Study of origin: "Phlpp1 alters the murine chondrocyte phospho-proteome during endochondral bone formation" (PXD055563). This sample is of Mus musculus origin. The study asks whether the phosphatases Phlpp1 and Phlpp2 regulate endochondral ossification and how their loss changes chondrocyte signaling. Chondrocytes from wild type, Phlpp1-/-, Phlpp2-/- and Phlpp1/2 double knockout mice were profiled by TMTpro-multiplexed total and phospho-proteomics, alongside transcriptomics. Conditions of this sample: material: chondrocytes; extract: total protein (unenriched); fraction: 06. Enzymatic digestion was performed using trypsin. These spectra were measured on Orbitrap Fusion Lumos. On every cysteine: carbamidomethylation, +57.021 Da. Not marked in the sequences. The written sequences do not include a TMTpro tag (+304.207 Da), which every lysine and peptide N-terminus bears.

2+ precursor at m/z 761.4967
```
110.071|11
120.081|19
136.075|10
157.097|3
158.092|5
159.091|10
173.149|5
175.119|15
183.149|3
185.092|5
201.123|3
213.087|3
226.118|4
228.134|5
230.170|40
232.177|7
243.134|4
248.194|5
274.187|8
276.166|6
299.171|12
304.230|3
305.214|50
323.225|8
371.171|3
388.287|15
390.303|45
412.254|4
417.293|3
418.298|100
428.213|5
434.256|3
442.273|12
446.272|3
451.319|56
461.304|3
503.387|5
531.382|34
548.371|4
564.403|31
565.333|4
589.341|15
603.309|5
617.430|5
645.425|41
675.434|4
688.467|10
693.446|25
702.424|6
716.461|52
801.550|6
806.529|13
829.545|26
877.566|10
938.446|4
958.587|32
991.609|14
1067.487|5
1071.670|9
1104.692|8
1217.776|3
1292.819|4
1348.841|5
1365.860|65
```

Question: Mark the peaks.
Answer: [(228.134, "internal IN"), (243.134, "internal IE"), (299.171, "internal INA"), (305.214, "tag ion"), (390.303, "a1"), (412.254, "internal INAI"), (418.298, "b1"), (428.213, "internal NAIE"), (451.319, "y1"), (503.387, "a2"), (531.382, "b2"), (564.403, "y2"), (617.430, "a3"), (645.425, "b3"), (675.434, "y3-H2O"), (688.467, "a4"), (693.446, "y3"), (716.461, "b4"), (801.550, "a5"), (806.529, "y4"), (829.545, "b5"), (877.566, "y5"), (958.587, "b6"), (991.609, "y6"), (1071.670, "b7"), (1104.692, "y7")]

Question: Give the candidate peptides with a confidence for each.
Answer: LINAIELK
Est. probability: 99%
Lower-ranked matches: none close

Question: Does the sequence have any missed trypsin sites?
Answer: It has none.

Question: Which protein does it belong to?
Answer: Methionine--tRNA ligase, cytoplasmic (Mars1, Q68FL6), residues 426 to 433.

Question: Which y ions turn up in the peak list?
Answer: y1, y2, y3, y4, y5, y6 and y7.